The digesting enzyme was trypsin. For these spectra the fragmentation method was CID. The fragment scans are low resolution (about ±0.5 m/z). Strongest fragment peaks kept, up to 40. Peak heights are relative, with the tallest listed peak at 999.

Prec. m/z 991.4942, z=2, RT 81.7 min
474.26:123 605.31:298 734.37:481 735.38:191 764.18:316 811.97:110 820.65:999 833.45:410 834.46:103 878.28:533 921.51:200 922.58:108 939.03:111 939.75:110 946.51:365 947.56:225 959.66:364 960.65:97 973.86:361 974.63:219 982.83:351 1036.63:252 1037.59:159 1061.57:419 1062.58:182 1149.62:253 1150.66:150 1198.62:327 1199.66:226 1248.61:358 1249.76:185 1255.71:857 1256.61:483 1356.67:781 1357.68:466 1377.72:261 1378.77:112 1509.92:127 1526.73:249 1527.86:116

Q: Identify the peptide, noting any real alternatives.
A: LNDLGLTGHDIVEMNGQR
Probability: 99%

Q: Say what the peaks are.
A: y15(2+) at 820.65, y11 at 1255.71, y12 at 1356.67, y16(2+) at 878.28, y11 iso1 at 1256.61, y6 at 734.37, y12 iso1 at 1357.68, y9 at 1061.57, y7 at 833.45, y8 at 946.51, b12 at 1248.61, precursor-H2O(2+) at 982.83, y10 at 1198.62, y14(2+) at 764.18, y5 at 605.31, b13 at 1377.72, b11 at 1149.62, b10 at 1036.63, y14 at 1526.73, y10 iso1 at 1199.66, y8 iso1 at 947.56, b9 at 921.51, y6 iso1 at 735.38, b12 iso1 at 1249.76, y9 iso1 at 1062.58, b10 iso1 at 1037.59, b11 iso1 at 1150.66, y4 at 474.26, y14 iso1 at 1527.86, b13 iso1 at 1378.77, b9 iso1 at 922.58, y7 iso1 at 834.46

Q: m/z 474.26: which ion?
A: The peak at m/z 474.26 comes from y4, that is, the last 4 residues (NGQR), charge 1+.

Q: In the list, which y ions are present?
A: y4, y5, y6, y7, y8, y9, y10, y11, y12, y14, y15 and y16.